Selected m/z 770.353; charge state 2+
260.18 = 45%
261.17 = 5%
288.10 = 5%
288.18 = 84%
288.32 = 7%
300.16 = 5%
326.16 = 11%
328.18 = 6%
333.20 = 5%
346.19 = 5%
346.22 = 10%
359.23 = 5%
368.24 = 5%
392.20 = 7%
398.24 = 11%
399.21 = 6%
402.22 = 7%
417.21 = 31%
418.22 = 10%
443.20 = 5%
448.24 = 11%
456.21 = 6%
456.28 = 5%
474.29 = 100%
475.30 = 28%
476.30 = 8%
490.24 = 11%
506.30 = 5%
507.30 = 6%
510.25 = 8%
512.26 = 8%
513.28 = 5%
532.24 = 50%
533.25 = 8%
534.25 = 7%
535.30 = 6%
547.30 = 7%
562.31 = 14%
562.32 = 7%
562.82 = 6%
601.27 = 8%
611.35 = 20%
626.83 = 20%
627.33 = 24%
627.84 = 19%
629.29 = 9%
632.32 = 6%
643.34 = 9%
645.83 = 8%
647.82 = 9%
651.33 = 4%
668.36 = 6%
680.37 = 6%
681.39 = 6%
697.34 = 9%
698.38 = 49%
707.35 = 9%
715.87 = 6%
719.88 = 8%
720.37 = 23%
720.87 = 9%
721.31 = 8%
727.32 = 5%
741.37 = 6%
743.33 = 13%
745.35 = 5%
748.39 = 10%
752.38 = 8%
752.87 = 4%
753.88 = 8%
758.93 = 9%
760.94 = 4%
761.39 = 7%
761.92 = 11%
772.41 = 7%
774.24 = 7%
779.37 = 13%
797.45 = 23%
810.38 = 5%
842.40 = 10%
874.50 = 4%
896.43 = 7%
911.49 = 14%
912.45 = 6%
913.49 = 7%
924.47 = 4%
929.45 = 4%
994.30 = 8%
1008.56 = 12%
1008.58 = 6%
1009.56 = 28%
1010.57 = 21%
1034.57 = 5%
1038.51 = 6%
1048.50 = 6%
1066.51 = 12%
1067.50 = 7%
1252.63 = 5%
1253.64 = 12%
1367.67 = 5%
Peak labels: 474.29 is y4, 611.35 is y5 +H, 698.38 is y6 +S, 797.45 is y7 +V, 911.49 is y8 +N, 1008.56 is y9 +P, 562.31 is y10++ +D, 1252.63 is y11 +E, 626.83 is y11++, 719.88 is y12++ +W, 288.18 is b2 +TW, 417.21 is b3 +E, 532.24 is b4 +D, 629.29 is b5 +P, 743.33 is b6 +N, 842.40 is b7 +V, 929.45 is b8 +S, 1066.51 is b9 +H, 697.34 is b12++ +PET, 359.23 is y3-H2O, 680.37 is y6-H2O, 681.39 is y6-NH3, 1048.50 is b9-H2O, 260.18 is a2, 601.27 is a5, 1038.51 is a9, 761.39 is parent-H2O++, 418.22 is b3 M+1, 475.30 is y4 M+1, 533.25 is b4 M+1, 1067.50 is b9 M+1
Top hit: TWEDPNVSHPETK, 99%
Matched intensity: 53%
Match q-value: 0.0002
Protein: Inorganic pyrophosphatase (IPP1, P00817)
Location: 100-112
Taxon: Saccharomyces cerevisiae
Measured neutral mass: 1538.691 Da
Peptide ends: one end was not made by the enzyme
Stretches of unproven order: P10-T12

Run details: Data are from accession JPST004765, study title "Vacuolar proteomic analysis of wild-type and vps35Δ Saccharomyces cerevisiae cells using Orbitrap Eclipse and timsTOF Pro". Material from Saccharomyces cerevisiae was analysed. Vacuoles isolated from stationary-phase yeast cells; label-free LC-MS/MS acquired on Orbitrap Eclipse and timsTOF Pro for cross-validation. Sample details: strain: BY4741; material: isolated vacuoles; genotype: wild type; time: stationary phase. Digestion protease: trypsin. Low-resolution MS/MS; allow 0.5 m/z on fragment masses.